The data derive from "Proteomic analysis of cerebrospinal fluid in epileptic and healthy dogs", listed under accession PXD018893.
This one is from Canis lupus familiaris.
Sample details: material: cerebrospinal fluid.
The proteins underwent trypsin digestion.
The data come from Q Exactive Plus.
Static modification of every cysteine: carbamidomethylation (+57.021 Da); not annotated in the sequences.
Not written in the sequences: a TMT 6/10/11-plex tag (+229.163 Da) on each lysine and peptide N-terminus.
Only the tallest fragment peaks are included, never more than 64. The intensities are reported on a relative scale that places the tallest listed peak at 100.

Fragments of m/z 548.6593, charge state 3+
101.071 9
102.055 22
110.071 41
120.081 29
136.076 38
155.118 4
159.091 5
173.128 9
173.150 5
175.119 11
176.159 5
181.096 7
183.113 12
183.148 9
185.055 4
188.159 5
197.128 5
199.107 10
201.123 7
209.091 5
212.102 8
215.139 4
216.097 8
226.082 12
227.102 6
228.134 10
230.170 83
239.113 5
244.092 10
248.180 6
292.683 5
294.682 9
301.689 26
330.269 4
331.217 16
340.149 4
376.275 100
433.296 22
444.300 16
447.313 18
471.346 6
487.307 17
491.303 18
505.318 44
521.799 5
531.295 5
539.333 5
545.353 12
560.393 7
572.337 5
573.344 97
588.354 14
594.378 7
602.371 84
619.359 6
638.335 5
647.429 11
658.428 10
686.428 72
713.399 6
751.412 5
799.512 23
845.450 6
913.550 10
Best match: TIEILNEPEK
Posterior probability: 99%
Modifications: only the fixed ones | Formula: C68[13C]8H128N14[15N]2O23 | Explained intensity: 64% | Bond coverage: 9 of 9 | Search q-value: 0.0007 | From protein: Complement C3 (C3, A0A8C0NYP3) | Taxon: Canis lupus | Precursor neutral mass: 1642.956 Da | Order not shown by the fragments: none
Explained peaks:
- 102.055: immonium E
- 199.107: int. EP-CO
- 209.091: int. EP-H2O
- 216.097: int. NE-CO
- 226.082: int. NE-H2O
- 227.102: int. EP
- 228.134: int. LN
- 230.170: intact tag
- 244.092: int. NE
- 292.683: y3-H2O++
- 301.689: y3++
- 331.217: b1+
- 376.275: y1+
- 444.300: b2+
- 487.307: y2-H2O+
- 505.318: y2+
- 545.353: a3+
- 573.344: b3+
- 602.371: y3+
- 686.428: b4+
- 713.399: y4-H2O+
- 799.512: b5+
- 845.450: y5+
- 913.550: b6+